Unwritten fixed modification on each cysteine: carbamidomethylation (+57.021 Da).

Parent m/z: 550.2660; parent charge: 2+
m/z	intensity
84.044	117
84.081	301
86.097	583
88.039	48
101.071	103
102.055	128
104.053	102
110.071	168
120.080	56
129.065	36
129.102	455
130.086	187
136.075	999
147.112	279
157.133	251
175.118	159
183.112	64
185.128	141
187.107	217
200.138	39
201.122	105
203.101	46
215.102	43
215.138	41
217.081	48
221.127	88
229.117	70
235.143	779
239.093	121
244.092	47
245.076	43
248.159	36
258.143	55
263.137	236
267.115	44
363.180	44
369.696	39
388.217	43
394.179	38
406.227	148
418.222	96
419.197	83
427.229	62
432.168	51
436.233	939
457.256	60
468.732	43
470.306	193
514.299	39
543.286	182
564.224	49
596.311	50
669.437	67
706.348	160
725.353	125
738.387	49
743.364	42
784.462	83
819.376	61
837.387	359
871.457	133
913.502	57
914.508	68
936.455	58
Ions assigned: 147.11 y1 +K, 248.16 y2 +T, 406.23 y4 +GT, 543.29 y5 +H, 706.35 y6 +Y, 837.39 y7 +M, 419.20 y7++, 936.46 y8 +V, 468.73 y8++, 263.14 b2 +YV, 394.18 b3 +M, 129.10 y1-H2O, 130.09 y1-NH3, 388.22 y4-H2O, 819.38 y7-H2O, 235.14 a2, 203.10 int. TT, 432.17 int. MYH, 84.08 immonium K-NH3, 104.05 immonium M, 110.07 immonium H, 136.08 immonium Y
Proposed peptide: YVMYHGTTK
Reliability: very strong
Modified residues: none | Molecular formula: C50H74N12O14S | Calculated mass: 1098.5168 Da | Share of listed intensity explained: 50% | Order not fixed by the main ion series: G6-T7

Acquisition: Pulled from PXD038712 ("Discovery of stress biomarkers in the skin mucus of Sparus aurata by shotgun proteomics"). The sample was obtained from Sparus aurata. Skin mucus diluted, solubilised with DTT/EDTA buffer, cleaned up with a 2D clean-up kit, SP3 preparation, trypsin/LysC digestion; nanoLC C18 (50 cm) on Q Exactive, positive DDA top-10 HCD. The enzyme used for digestion was trypsin. The mass spectrometer used for acquisition was Q Exactive.